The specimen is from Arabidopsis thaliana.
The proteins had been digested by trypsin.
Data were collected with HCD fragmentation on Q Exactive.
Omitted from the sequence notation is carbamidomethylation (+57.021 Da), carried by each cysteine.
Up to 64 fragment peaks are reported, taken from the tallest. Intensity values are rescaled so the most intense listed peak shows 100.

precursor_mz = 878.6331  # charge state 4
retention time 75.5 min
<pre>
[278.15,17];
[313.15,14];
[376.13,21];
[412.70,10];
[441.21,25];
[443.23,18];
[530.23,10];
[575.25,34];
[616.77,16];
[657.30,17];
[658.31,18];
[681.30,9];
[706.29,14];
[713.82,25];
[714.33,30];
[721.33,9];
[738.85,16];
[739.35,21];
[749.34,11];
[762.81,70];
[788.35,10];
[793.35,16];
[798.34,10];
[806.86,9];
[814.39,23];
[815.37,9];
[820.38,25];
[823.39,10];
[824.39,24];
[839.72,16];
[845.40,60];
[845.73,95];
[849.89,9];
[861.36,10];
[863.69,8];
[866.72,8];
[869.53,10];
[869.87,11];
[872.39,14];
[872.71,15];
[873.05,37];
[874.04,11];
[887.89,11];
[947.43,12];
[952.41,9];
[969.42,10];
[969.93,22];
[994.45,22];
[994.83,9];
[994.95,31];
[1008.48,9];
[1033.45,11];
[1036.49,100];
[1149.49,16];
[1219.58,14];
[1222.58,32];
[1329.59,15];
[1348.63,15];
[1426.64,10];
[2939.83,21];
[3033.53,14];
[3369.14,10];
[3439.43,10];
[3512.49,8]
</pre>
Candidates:
1) (pyro)-QPPSHPPPGSAPSQQYYNAPPT(ph)PPSM(ox)YDGPGGR	90%
Modified residues: cyclisation to pyroglutamate on the N-terminus, phosphorylation on T22 and oxidation on M26
Molecular formula: C152H216N41O52PS
Theoretical neutral mass: 3510.4976 Da
Precursor mass error: +1.6 ppm
Matched intensity: 49%
Bonds covered: 10 of 32
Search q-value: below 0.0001
Neutral mass: 3510.503 Da
Explained peaks:
y5 443.23
y7 721.33
y11 1149.49
y11 2+ 575.25
y14 2+ 762.81
y15 2+ 798.34
b5 530.23
b11 1036.49
b14 1348.63
b15 2+ 738.85
b16 2+ 820.38
b19 2+ 994.45
y12-H3PO4 2+ 616.77
y13-H3PO4 1329.59
y14-H3PO4 1426.64
y14-H3PO4 2+ 713.82
y15-H3PO4 2+ 749.34
y17-H3PO4 2+ 887.89
y18-H3PO4 2+ 969.42
y19-H3PO4 2+ 1033.45
b10-H2O 947.43
a3 278.15
internal PSQ 313.15
internal PPT(ph) 376.13
internal PSQQ 441.21
y14-H3PO4 2+ iso1 714.33
b15 2+ iso1 739.35
y18-H3PO4 2+ iso1 969.93